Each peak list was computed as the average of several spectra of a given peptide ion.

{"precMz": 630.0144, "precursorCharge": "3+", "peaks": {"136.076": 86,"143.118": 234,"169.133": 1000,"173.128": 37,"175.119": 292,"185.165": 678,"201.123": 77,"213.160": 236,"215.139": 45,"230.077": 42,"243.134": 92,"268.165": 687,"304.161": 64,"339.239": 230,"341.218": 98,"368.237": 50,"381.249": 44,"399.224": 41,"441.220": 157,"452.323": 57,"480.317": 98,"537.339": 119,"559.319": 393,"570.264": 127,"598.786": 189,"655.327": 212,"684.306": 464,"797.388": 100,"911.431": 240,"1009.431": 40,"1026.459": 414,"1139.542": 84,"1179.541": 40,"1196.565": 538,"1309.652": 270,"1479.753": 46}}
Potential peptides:
  IVPVAVLGIDNINEHER (confidence 99%)
Mods: none
Calculated mass: 1887.0214 Da
Peak identities:
175.119	y1
185.165	a2
213.160	b2
230.077	int DN
268.165	int PVA
304.161	y2
341.218	int AVLG
399.224	int LGID
441.220	y3
452.323	a5
480.317	b5
537.339	int PVAVLG
570.264	y4
598.786	y10^2+
655.327	y11^2+
684.306	y5
797.388	y6
911.431	y7
1009.431	y8-NH3
1026.459	y8
1139.542	y9
1179.541	y10-NH3
1196.565	y10
1309.652	y11
1479.753	y13

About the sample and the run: Source organism: Escherichia coli. Precursors were fragmented using HCD.